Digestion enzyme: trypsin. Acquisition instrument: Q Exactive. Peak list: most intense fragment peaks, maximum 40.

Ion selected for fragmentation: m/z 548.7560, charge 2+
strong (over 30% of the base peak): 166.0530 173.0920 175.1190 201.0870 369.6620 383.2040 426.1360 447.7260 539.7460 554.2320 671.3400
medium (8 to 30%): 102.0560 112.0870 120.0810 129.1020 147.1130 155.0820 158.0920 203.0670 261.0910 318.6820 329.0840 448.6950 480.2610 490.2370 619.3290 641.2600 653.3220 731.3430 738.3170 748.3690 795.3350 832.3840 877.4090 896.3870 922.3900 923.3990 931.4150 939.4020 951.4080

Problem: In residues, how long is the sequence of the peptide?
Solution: Number of residues: 9.

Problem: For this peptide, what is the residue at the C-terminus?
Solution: Arginine [R].

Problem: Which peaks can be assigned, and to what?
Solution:
175.1190 y1 +R
480.2610 y4 +YAA
318.6820 y5^2+ +R
383.2040 y6^2+ +E
447.7260 y7^2+ +E
203.0670 b2 +SD
922.3900 b8
158.0920 y1-NH3
619.3290 y5-NH3
748.3690 y6-NH3
877.4090 y7-NH3
539.7460 p-H2O^2+
102.0560 imm E
112.0870 imm R-NH3
923.3990 b8 iso1

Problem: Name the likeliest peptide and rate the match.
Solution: SDEERYAAR
How sure: 99%

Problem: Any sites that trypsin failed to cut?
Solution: No cut occurred after R5, so the count is 1.